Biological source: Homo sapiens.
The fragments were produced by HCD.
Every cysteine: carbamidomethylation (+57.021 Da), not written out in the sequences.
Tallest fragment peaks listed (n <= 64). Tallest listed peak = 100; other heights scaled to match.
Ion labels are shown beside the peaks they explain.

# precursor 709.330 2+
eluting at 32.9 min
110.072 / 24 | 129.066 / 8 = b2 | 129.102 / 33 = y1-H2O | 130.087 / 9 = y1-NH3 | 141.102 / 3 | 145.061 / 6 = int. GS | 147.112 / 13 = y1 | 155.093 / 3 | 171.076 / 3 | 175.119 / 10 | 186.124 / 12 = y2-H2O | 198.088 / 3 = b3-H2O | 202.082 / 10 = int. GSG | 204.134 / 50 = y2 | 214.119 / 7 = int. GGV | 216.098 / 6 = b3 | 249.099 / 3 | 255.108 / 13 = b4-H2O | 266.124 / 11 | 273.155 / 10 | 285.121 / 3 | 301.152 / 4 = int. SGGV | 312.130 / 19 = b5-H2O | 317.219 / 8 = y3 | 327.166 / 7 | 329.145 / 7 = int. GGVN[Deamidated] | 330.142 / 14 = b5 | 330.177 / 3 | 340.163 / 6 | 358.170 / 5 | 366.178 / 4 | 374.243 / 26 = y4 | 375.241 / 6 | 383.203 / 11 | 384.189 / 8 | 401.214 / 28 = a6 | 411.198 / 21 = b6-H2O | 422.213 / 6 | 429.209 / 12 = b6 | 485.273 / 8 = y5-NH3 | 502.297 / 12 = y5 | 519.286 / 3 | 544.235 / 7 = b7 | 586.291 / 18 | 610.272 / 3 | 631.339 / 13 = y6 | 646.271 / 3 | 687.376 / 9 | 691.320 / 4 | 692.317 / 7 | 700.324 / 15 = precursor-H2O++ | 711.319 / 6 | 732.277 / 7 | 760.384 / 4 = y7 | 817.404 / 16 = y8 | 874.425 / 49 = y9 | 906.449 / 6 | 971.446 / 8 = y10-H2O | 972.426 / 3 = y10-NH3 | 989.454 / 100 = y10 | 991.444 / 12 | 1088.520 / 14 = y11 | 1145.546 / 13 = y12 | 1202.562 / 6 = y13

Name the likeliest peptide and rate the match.
AGSGGVN[Deamidated]GGEEQGLGK
How sure: confident

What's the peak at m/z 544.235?
The peak at m/z 544.235 is assigned to b7, which represents the first 7 residues (AGSGGVN), charge 1+.

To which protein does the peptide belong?
Heterogeneous nuclear ribonucleoprotein U-like protein 2 (HNRNPUL2, Q1KMD3), residues 136 to 151.

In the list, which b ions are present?
b2, b3, b5, b6 and b7.

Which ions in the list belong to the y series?
y1, y2, y3, y4, y5, y6, y7, y8, y9, y10, y11, y12 and y13.